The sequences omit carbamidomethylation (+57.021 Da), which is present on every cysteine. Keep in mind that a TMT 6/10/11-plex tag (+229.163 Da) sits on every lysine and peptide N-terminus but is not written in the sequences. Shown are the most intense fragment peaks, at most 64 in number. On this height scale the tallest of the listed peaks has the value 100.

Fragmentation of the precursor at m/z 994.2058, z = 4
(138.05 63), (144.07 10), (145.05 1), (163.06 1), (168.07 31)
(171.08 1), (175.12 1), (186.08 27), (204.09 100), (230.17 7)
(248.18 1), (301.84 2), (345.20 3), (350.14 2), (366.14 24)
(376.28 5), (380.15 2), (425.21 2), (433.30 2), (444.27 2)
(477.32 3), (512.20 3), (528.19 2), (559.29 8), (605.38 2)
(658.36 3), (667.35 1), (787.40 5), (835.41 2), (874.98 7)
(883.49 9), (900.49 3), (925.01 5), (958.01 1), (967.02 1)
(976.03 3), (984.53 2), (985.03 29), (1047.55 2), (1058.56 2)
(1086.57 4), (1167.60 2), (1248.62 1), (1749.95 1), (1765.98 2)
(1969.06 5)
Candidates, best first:
1. DVDVELFNQTK with an N-glycan of about 2206 Da, composition not settled, taking the precursor as the M+2 isotope peak	probable, 90%
Neutral mass: 3972.794 Da
Assignments: 138.05 = HexNAc fragment oxonium | 144.07 = HexNAc fragment oxonium | 168.07 = HexNAc-2H2O oxonium | 186.08 = HexNAc-H2O oxonium | 204.09 = HexNAc oxonium | 230.17 = whole tag | 345.20 = b1 | 366.14 = HexHexNAc oxonium | 376.28 = y1 | 444.27 = b2 | 477.32 = y2 | 512.20 = HexHexNAcFuc oxonium | 528.19 = Hex2HexNAc oxonium | 559.29 = b3 | 605.38 = y3 | 658.36 = b4 | 787.40 = b5 | 883.49 = Y0^2+ | 900.49 = b6 | 985.03 = Y1^2+ | 1047.55 = b7 | 1086.57 = Y2^2+ | 1167.60 = Y3^2+ | 1248.62 = Y4^2+ | 1765.98 = Y0 | 1969.06 = Y1

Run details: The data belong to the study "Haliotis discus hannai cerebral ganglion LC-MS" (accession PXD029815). The sample is from Haliotis discus hannai. Experimental condition: run type: fraction series; material: cerebral ganglion; time of day: 00:00 (group D) and 12:00 (group L) mixed in TMT set. Cleavage enzyme: trypsin. Mass spectrometer: LTQ FT. Fragmentation method: HCD.